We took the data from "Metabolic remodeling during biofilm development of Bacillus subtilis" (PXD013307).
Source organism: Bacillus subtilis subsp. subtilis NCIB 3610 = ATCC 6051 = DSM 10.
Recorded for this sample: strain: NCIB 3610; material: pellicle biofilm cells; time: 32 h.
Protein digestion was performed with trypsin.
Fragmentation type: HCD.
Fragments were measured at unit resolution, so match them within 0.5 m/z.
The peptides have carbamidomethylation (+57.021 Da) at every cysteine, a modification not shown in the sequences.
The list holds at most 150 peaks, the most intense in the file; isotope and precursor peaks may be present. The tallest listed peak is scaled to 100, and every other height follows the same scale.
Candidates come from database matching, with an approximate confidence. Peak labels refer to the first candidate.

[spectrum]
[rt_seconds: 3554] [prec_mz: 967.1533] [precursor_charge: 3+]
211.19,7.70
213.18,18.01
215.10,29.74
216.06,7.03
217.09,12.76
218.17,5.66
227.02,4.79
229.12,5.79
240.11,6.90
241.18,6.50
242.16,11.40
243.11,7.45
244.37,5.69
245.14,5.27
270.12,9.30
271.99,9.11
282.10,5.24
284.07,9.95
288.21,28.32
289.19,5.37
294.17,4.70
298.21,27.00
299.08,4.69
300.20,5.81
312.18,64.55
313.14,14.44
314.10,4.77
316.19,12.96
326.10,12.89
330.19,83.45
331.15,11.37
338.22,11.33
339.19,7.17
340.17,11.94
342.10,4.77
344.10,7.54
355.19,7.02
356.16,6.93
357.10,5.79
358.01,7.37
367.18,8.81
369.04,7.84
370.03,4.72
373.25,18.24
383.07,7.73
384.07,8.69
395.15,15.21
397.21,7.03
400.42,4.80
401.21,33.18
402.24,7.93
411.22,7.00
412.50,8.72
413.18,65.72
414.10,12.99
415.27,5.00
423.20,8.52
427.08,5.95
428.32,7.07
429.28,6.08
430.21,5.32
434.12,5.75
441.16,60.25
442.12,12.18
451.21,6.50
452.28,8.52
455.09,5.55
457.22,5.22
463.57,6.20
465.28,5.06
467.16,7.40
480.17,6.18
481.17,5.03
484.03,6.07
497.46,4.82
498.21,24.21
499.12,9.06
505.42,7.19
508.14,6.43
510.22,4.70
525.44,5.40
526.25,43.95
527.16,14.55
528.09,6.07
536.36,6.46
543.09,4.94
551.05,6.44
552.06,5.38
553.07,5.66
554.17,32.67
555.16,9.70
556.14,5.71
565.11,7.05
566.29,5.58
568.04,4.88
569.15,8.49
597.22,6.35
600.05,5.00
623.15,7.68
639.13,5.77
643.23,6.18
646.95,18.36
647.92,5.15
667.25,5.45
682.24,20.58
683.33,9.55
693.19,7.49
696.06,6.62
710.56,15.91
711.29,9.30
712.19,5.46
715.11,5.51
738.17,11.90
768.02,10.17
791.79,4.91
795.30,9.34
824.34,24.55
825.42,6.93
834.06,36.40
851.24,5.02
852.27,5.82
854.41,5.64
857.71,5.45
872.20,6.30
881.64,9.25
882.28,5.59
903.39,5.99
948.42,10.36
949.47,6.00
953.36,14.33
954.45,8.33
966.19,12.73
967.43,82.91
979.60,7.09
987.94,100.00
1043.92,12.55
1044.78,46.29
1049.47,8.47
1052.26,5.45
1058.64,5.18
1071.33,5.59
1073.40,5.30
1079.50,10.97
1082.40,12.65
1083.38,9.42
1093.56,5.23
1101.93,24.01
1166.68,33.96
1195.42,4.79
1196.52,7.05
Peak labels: [(215.10, "b2"), (312.18, "b3-H2O"), (330.19, "b3"), (338.22, "y2"), (401.21, "b4"), (402.24, "b4 13C"), (413.18, "y6++"), (451.21, "y3"), (480.17, "b5-H2O"), (498.21, "b5"), (499.12, "b5 13C"), (646.95, "y10++"), (795.30, "b8-H2O or b15-H2O++"), (824.34, "y6"), (825.42, "y6 13C"), (834.06, "y21+++"), (881.64, "y14++"), (953.36, "y7"), (954.45, "y7 13C"), (987.94, "y16++"), (1043.92, "y17++"), (1082.40, "y8"), (1083.38, "y8 13C")]
Putative IDs: {"LTDAPAEDLPDLDLKPLEEMQNIYR": "99%"}
Elemental formula: C127H203N31O44S
Calculated mass: 2898.4321 Da
Mass error: +2.1 ppm
Intensity explained: 32%
Backbone bonds with an ion: 13 of 24
Source protein: DNA polymerase III subunit alpha (dnaE, O34623)
Neutral mass: 2898.438 Da
Order not fixed by the main ion series: L1-T2, A6-D8, P10-D11, L12-K15, P16-L17, M20-N22, Y24-R25